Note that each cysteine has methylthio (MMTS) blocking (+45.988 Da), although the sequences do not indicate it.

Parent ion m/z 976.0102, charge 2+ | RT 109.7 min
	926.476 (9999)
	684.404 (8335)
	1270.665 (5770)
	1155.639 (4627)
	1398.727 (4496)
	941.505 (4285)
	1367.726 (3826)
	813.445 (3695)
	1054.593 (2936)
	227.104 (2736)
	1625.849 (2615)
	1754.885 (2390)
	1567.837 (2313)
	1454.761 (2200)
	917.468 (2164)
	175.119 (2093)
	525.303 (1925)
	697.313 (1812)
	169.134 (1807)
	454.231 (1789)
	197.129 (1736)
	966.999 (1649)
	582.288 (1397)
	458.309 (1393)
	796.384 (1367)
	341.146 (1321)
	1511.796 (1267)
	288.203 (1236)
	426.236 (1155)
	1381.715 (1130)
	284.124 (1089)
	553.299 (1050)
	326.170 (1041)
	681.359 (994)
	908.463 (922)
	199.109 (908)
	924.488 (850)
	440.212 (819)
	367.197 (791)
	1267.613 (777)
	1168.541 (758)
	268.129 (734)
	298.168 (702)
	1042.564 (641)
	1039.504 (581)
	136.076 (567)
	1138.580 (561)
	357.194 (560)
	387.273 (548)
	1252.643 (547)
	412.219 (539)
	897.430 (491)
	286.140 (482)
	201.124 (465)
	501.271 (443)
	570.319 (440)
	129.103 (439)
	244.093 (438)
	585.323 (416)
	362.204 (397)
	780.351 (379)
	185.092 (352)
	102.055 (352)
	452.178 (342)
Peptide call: VPEGGLQDTLQEPEAVLR
Certainty: confident, 99%
PTMs: none
Monoisotopic mass: 1950.0058 Da
Mass error: +0.0 ppm
Intensity explained: 79%
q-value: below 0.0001
Measured neutral mass: 1950.006 Da
Order taken from the database: P13-E14
Peak annotations: y1 = 175.119, y2 = 288.203, y3 = 387.273, y4 = 458.309, y6 = 684.404, y7 = 813.445, y8 = 941.505, y9 = 1054.593, y10 = 1155.639, y11 = 1270.665, y12 = 1398.727, y13 = 1511.796, y15 = 1625.849, y16 = 1754.885, y17^2 = 926.476, b2 = 197.129, b3 = 326.170, b5 = 440.212, b6 = 553.299, b7 = 681.359, b8 = 796.384, b9 = 897.430, b11 = 1138.580, b12 = 1267.613, y5-NH3 = 570.319, y8-NH3 = 924.488, y11-H2O = 1252.643, y17-H2O^2 = 917.468, a2 = 169.134, a5 = 412.219, a6 = 525.303, parent-H2O^2 = 966.999, internal-PE-CO = 199.109, internal-PE = 227.104, internal-QD = 244.093, internal-PEG = 284.124, internal-PEGG = 341.146, internal-PEGGL = 454.231, internal-PEGGLQ = 582.288, immonium E = 102.055

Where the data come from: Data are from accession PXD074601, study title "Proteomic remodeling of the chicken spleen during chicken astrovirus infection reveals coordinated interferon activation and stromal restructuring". Species sampled: Gallus gallus. Experimental condition: strain: specific-pathogen-free White Leghorn; material: spleen; time: 4 days post-infection. Digestion of the proteins employed trypsin. These spectra were measured on Q Exactive.